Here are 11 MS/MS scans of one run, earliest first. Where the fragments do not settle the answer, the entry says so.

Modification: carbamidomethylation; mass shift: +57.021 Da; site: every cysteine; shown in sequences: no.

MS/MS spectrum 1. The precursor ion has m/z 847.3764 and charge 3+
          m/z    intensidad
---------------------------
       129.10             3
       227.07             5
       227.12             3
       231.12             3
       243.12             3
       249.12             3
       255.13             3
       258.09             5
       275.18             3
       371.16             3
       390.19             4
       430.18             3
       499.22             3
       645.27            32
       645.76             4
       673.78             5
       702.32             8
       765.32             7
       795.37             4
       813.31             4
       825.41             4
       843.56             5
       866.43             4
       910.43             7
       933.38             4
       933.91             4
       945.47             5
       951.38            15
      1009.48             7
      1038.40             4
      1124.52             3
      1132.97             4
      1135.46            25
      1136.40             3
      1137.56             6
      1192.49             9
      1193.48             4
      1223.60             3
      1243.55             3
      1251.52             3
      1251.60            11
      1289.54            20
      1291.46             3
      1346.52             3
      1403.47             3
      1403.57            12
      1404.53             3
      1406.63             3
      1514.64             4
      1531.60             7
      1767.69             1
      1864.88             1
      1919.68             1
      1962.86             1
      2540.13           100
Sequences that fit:
- M[Oxidation]KPCLTYVQGGPGPSGECCNGVR - 90%
Mods: oxidation on M1
Calculated mass: 2539.1076 Da
Cleavages seen: 10 of 22
Measured neutral mass: 2539.107 Da
Fragment matches: 645.27 y12++; 673.78 y13++; 765.32 y6; 795.37 b15++; 910.43 b7; 933.38 y8-H2O; 951.38 y8; 1009.48 b8; 1038.40 y9; 1135.46 y10; 1137.56 b9; 1192.49 y11; 1223.60 a11; 1251.60 b11; 1289.54 y12; 1403.57 y14; 1514.64 y15-NH3; 2540.13 prec

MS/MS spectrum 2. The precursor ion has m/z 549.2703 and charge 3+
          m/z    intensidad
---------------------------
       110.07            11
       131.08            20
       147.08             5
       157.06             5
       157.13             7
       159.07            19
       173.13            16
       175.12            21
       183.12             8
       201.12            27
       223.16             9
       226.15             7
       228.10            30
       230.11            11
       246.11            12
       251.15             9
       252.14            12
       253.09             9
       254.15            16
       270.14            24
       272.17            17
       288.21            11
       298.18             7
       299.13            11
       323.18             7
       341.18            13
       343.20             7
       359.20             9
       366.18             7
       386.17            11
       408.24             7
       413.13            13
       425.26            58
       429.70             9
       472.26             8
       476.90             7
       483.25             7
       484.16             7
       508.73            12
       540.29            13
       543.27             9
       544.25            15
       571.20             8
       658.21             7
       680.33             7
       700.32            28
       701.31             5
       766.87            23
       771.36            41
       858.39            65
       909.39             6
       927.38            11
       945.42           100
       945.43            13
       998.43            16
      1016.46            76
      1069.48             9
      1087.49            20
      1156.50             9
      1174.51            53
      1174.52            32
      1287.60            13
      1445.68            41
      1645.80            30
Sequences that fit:
- LSSALSAASSACDHIR - 99%
Mods: only the fixed ones
Calculated mass: 1644.7890 Da
Cleavages seen: 14 of 15
Measured neutral mass: 1644.789 Da
Fragment matches: 110.07 imm. H; 173.13 a2; 175.12 y1; 183.12 b2-H2O; 201.12 b2; 223.16 HI-CO internal; 228.10 SSA-H2O internal; 230.11 SAA internal; 246.11 SSA internal; 251.15 HI internal; 253.09 DH internal; 270.14 b3-H2O; 288.21 y2; 341.18 b4-H2O; 343.20 ALSA internal; 359.20 b4; 408.24 y3-NH3; 413.13 CDH internal; 425.26 y3; 429.70 y7++; 508.73 y9++; 540.29 y4; 543.27 prec-H2O+++; 544.25 y10++; 700.32 y5; 766.87 y15++; 771.36 y6; 858.39 y7; 945.43 y8; 998.43 y9-H2O; 1016.46 y9; 1069.48 y10-H2O; 1087.49 y10; 1156.50 y11-H2O; 1174.52 y11; 1287.60 y12; 1445.68 y14; 1645.80 prec

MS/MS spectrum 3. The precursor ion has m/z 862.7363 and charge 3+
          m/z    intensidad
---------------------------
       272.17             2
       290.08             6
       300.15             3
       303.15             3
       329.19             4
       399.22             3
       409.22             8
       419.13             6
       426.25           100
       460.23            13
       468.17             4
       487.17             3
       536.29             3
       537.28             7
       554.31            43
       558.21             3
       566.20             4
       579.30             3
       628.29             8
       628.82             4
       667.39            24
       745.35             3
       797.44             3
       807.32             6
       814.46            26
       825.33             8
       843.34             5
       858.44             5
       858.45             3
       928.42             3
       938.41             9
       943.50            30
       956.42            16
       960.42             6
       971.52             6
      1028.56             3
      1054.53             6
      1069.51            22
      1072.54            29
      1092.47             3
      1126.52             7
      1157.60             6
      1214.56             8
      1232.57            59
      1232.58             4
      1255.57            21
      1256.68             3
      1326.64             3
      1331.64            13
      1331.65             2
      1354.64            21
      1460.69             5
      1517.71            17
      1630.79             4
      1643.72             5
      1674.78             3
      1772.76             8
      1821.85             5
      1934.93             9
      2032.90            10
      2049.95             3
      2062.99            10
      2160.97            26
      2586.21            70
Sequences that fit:
- YRS[Phospho]APSTLLGEVCEEFLQPGPR - 99%
Mods: phosphorylation on S3
Calculated mass: 2585.1985 Da
Cleavages seen: 16 of 21
Measured neutral mass: 2585.187 Da
Fragment matches: 272.17 y2; 290.08 CE internal; 300.15 LGE internal; 303.15 b2-NH3; 329.19 y3; 399.22 y7-NH3++; 409.22 y4-NH3; 419.13 CEE internal; 426.25 y4; 460.23 b4-H3PO4; 487.17 b3; 537.28 y5-NH3; 554.31 y5; 558.21 b4; 566.20 CEEF internal; 579.30 b11-H3PO4++; 628.29 b11++; 667.39 y6; 745.35 b7-H3PO4; 797.44 y7-NH3; 814.46 y7; 825.33 b7-H2O; 843.34 b7; 858.44 b8-H3PO4; 928.42 a8; 938.41 b8-H2O; 943.50 y8; 956.42 b8; 960.42 b16++; 971.52 b9-H3PO4; 1028.56 b10-H3PO4; 1054.53 y9-H2O; 1069.51 b9; 1072.54 y9; 1126.52 b10; 1157.60 b11-H3PO4; 1214.56 y10-H2O; 1232.57 y10; 1255.57 b11; 1256.68 b12-H3PO4; 1331.64 y11; 1354.64 b12; 1460.69 y12; 1517.71 y13; 1630.79 y14; 1643.72 b14; 1674.78 b15-H3PO4; 1772.76 b15; 1821.85 b16-H3PO4; 1934.93 b17-H3PO4; 2032.90 b17; 2062.99 b18-H3PO4; 2160.97 b18; 2586.21 prec

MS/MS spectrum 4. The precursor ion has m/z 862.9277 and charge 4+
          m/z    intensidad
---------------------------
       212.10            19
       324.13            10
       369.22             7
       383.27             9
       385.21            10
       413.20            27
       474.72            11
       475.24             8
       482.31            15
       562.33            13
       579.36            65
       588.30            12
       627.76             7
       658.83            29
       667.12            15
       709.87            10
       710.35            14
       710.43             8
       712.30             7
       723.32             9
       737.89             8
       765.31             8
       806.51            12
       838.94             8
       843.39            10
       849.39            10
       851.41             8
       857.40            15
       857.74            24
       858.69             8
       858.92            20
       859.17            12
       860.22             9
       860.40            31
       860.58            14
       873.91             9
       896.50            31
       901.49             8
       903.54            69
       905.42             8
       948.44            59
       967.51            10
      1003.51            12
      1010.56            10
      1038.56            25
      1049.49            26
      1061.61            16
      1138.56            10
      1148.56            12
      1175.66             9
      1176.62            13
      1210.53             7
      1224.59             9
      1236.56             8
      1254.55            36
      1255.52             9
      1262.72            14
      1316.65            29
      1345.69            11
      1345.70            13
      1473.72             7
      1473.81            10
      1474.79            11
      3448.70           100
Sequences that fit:
- RILPTEADAAHST[Phospho]PSHPNPNSNSAPNLPPLPR - 60%
- RILPTEADAAHS[Phospho]TPSHPNPNSNSAPNLPPLPR - 25%
These differ only in where the modification sits.
Measured neutral mass: 3447.682 Da
Fragment matches for the leading candidate: 383.27 b3; 482.31 y4; 562.33 y5-NH3; 579.36 y5; 588.30 b11++; 710.43 b6; 849.39 b24+++; 873.91 b16-H2O++; 896.50 b8; 903.54 y8; 967.51 b9; 1003.51 y19++; 1010.56 a10; 1038.56 b10; 1061.61 y10; 1175.66 y11; 1224.59 b24-H3PO4++; 1345.69 b13-H3PO4

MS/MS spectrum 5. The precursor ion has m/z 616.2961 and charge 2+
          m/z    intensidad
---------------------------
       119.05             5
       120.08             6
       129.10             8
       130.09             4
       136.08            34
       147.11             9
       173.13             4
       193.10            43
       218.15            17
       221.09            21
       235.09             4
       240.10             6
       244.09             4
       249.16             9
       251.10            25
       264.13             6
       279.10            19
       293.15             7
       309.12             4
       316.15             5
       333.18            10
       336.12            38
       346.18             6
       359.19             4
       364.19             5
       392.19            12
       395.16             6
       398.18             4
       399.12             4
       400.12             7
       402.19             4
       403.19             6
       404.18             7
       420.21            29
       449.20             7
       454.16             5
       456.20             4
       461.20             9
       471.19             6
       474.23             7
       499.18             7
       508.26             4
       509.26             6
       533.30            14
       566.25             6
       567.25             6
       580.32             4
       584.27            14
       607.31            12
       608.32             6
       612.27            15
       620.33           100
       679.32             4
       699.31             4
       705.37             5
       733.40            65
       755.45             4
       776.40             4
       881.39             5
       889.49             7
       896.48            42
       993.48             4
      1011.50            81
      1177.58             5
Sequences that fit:
- GYDYLSISDAK - 99%
Mods: none
Calculated mass: 1230.5768 Da
Cleavages seen: 9 of 10
Measured neutral mass: 1230.578 Da
Fragment matches: 129.10 y1-H2O; 130.09 y1-NH3; 136.08 imm. Y; 147.11 y1; 193.10 a2; 218.15 y2; 221.09 b2; 251.10 YD-CO internal; 279.10 YD internal; 316.15 y3-NH3; 333.18 y3; 336.12 b3; 402.19 y4-H2O; 420.21 y4; 499.18 b4; 533.30 y5; 584.27 a5; 612.27 b5; 620.33 y6; 699.31 b6; 733.40 y7; 881.39 b8-H2O; 896.48 y8; 993.48 y9-H2O; 1011.50 y9

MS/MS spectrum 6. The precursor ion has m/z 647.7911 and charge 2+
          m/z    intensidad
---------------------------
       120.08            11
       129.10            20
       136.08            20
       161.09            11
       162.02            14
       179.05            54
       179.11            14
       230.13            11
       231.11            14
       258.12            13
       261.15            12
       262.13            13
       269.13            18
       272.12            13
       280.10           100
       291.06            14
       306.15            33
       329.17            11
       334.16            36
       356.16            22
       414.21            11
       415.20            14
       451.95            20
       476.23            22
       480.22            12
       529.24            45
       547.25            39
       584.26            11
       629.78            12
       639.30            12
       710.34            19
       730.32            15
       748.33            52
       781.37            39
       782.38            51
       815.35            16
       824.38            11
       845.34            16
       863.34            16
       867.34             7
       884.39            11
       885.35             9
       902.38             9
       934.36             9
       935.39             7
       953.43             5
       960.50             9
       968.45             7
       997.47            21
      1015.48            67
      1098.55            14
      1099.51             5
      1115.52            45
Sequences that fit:
- QFGVDPGNSLTC - 99%
Mods: only the fixed ones
Calculated mass: 1293.5660 Da
Cleavages seen: 6 of 11
Measured neutral mass: 1293.568 Da
Fragment matches: 120.08 imm. F; 179.05 y1; 258.12 b2-H2O; 280.10 y2; 356.16 PGNS internal; 414.21 b4-H2O; 415.20 b4-NH3; 480.22 y4; 529.24 b5-H2O; 547.25 b5; 730.32 y7-H2O; 748.33 y7; 815.35 b8; 845.34 y8-H2O; 863.34 y8; 884.39 b9-H2O; 902.38 b9; 997.47 b10-H2O; 1015.48 b10; 1099.51 b11-NH3

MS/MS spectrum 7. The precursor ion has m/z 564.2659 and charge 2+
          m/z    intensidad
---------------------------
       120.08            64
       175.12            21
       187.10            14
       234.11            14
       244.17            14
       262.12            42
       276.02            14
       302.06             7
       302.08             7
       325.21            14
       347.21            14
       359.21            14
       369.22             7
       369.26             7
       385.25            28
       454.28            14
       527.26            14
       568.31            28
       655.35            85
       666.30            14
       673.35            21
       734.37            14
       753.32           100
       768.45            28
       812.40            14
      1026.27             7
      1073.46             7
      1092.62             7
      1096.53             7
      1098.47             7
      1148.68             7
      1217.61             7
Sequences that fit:
- GGFLSNS[Phospho]PLR - 99%
Mods: phosphorylation on S7
Calculated mass: 1126.5172 Da
Cleavages seen: 5 of 9
Measured neutral mass: 1126.517 Da
Fragment matches: 120.08 imm. F; 175.12 y1; 262.12 b3; 385.25 y3; 454.28 y4-H3PO4; 568.31 y5-H3PO4; 655.35 y6-H3PO4; 666.30 y5; 753.32 y6; 768.45 y7-H3PO4

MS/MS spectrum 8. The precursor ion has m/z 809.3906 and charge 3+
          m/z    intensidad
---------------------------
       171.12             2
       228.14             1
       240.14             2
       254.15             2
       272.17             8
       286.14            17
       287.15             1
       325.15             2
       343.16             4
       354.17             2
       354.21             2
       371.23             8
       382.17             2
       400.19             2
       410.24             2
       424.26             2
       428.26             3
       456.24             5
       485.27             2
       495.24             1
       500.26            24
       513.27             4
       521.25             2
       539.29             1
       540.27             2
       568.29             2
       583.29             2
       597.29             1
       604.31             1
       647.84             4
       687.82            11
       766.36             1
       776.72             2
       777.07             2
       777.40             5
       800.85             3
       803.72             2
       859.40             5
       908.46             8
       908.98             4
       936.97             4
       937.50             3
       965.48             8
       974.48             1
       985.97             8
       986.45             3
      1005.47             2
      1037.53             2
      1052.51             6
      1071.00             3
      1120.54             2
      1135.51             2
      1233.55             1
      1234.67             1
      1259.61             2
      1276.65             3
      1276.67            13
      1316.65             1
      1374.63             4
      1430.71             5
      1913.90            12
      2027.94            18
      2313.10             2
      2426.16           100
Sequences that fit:
- LGDLGGPVVEDPAAPNSRT[Phospho]PMPR - 80%
- LGDLGGPVVEDPAAPNS[Phospho]RTPMPR - 15%
These differ only in where the modification sits.
Measured neutral mass: 2425.150 Da
Fragment matches for the leading candidate: 228.14 LGG internal; 254.15 GPV internal; 272.17 y2; 286.14 b3; 343.16 GDLG internal; 354.17 AAPN internal; 456.24 b5; 485.27 a6; 500.26 y4; 513.27 b6; 583.29 y5-H3PO4; 687.82 y12++; 776.72 prec-H3PO4+++; 800.85 y14-H2O++; 803.72 prec-NH3+++; 859.40 y15++; 908.46 y17-H3PO4++; 936.97 y18-H3PO4++; 937.50 b10; 965.48 y19-H3PO4++; 985.97 y18++; 1005.47 y19-H2O++; 1037.53 y9-H3PO4; 1052.51 b11; 1071.00 y20++; 1135.51 y9; 1276.65 y12-H3PO4; 1374.63 y12; 1913.90 y17; 2027.94 y19; 2313.10 y22; 2426.16 prec

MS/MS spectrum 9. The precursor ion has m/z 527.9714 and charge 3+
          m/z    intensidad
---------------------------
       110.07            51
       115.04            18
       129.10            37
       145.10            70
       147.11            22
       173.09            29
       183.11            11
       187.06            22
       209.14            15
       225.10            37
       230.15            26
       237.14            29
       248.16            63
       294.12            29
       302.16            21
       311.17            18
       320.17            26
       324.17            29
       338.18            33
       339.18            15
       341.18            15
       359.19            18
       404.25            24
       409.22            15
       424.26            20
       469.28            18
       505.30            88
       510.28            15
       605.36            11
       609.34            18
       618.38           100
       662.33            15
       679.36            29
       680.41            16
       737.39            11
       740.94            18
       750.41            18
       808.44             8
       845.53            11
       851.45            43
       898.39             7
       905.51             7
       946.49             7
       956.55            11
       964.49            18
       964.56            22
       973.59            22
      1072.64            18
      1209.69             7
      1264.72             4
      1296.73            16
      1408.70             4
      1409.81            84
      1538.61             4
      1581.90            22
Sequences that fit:
- TAISHVQNLITGVTK - 99%
Mods: none
Calculated mass: 1580.8886 Da
Cleavages seen: 13 of 14
Measured neutral mass: 1580.892 Da
Fragment matches: 110.07 imm. H; 145.10 a2; 147.11 y1; 173.09 b2; 209.14 HV-CO internal; 230.15 y2-H2O; 237.14 HV internal; 248.16 y2; 324.17 SHV internal; 359.19 TGVT internal; 404.25 y4; 409.22 AISH internal; 505.30 y5; 605.36 y11++; 609.34 b6; 618.38 y6; 737.39 b7; 740.94 y14++; 851.45 b8; 956.55 y9-NH3; 973.59 y9; 1072.64 y10; 1209.69 y11; 1296.73 y12; 1409.81 y13; 1581.90 prec

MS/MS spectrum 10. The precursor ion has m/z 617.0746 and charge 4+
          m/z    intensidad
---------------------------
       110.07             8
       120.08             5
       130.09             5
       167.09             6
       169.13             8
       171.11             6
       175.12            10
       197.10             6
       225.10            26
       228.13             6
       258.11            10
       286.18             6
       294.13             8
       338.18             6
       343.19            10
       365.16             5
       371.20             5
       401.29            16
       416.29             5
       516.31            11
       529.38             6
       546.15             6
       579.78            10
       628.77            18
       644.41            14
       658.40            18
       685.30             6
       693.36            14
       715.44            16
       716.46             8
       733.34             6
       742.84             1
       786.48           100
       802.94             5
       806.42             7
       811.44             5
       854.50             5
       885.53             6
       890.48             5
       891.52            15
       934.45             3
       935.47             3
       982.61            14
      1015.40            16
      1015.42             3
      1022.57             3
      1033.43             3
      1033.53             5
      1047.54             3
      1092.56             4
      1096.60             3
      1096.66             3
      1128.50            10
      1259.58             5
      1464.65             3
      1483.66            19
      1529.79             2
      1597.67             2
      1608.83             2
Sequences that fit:
- SHS[Phospho]ATGSLHGIQLNPVAADILRK - 70%
- SHSATGS[Phospho]LHGIQLNPVAADILRK - 20%
- SHSAT[Phospho]GSLHGIQLNPVAADILRK - 5%
These differ only in where the modification sits.
Measured neutral mass: 2464.269 Da
Fragment matches for the leading candidate: 110.07 imm. H; 130.09 y1-NH3; 197.10 a2; 225.10 b2; 228.13 LN internal; 338.18 SLH internal; 365.16 b4-H3PO4; 416.29 y3; 529.38 y4; 579.78 b12-H3PO4++; 628.77 b12++; 644.41 y5; 685.30 b13++; 693.36 b14-H3PO4++; 715.44 y6; 733.34 b14-H2O++; 786.48 y7; 982.61 y9; 1015.40 b10; 1096.66 y10; 1128.50 b11; 1483.66 b14

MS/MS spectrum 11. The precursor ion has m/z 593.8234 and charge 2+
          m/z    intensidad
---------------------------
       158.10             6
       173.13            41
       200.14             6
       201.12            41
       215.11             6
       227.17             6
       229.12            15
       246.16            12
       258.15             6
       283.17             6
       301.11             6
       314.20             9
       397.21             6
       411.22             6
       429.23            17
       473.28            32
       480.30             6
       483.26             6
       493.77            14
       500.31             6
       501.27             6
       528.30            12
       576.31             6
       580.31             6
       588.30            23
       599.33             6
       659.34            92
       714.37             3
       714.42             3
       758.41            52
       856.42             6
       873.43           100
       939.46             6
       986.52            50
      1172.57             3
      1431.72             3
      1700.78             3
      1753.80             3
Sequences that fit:
- SLLDVADNLAR - 99%
Mods: none
Calculated mass: 1185.6354 Da
Cleavages seen: 6 of 10
Measured neutral mass: 1185.632 Da
Fragment matches: 173.13 a2; 201.12 b2; 227.17 LL internal; 229.12 LD internal; 314.20 b3; 411.22 b4-H2O; 429.23 b4; 473.28 y4; 493.77 y9++; 500.31 a5; 528.30 b5; 588.30 y5; 599.33 b6; 659.34 y6; 714.37 b7; 758.41 y7; 856.42 y8-NH3; 873.43 y8; 986.52 y9

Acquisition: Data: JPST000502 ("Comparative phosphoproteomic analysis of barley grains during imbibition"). Embryos from imbibed half-grains were extracted in 8 M urea, digested with Lys-C and trypsin, and SDB-XC desalted. Phosphopeptides were enriched by HAMMOC titania tips and analysed by LC-MS/MS on a TripleTOF 5600. Digestion: trypsin. Acquired on TripleTOF 5600.